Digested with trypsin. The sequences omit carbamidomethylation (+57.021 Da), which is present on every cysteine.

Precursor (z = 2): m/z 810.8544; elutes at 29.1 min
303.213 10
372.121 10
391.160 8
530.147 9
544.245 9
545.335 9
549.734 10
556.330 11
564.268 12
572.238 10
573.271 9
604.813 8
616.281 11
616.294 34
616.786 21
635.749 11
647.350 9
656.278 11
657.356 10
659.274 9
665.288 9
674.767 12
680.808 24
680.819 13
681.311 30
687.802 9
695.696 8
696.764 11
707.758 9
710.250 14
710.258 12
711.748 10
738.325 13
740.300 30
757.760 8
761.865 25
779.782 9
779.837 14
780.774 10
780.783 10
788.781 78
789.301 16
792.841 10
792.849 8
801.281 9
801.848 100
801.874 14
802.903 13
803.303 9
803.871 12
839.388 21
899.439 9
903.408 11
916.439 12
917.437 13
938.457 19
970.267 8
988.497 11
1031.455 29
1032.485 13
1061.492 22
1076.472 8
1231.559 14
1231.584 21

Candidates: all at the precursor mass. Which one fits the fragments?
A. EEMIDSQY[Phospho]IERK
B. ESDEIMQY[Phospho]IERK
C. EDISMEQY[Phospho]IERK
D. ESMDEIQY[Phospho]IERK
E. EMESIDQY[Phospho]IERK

Choice E, EMESIDQY[Phospho]IERK.

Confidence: near certain, 99%
Annotation: 801.848 -> parent-18^2; 616.294 -> y9^2; 681.311 -> y10^2 M+1; 1031.455 -> y7; 761.865 -> parent-98^2; 680.808 -> y10^2; 1231.584 -> y9; 917.437 -> y6 M+1; 916.439 -> y6; 564.268 -> y8-17^2; 372.121 -> b3-18; 572.238 -> b5-18; 303.213 -> y2; 545.335 -> y4